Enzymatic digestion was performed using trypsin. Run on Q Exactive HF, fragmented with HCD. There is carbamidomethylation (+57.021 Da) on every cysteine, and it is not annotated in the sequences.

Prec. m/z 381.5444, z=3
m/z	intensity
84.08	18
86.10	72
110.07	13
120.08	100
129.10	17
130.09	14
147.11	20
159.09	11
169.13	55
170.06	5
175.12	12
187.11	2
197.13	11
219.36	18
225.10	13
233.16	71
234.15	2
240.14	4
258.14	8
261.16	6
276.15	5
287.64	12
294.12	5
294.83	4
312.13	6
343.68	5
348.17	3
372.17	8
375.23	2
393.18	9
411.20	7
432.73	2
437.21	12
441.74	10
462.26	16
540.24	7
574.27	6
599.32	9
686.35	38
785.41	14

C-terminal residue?
K (lysine).

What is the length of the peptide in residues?
It has 10 residues.

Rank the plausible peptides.
FIPVSHSVEK
Estimated probability: 99%

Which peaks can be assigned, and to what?
84.08: immonium K-NH3 | 86.10: immonium L/I | 110.07: immonium H | 120.08: immonium F | 129.10: y1-H2O | 130.09: y1-NH3 | 147.11: y1 | 169.13: internal-PV-CO | 187.11: internal-VS | 197.13: internal-PV | 225.10: internal-SH | 233.16: a2 | 258.14: y2-H2O | 261.16: b2 | 276.15: y2 | 294.12: internal-SHS-H2O | 294.83: y8(3+) | 312.13: internal-SHS | 343.68: y6(2+) | 375.23: y3 | 411.20: internal-VSHS | 432.73: y8-H2O(2+) | 441.74: y8(2+) | 462.26: y4 | 599.32: y5 | 686.35: y6 | 785.41: y7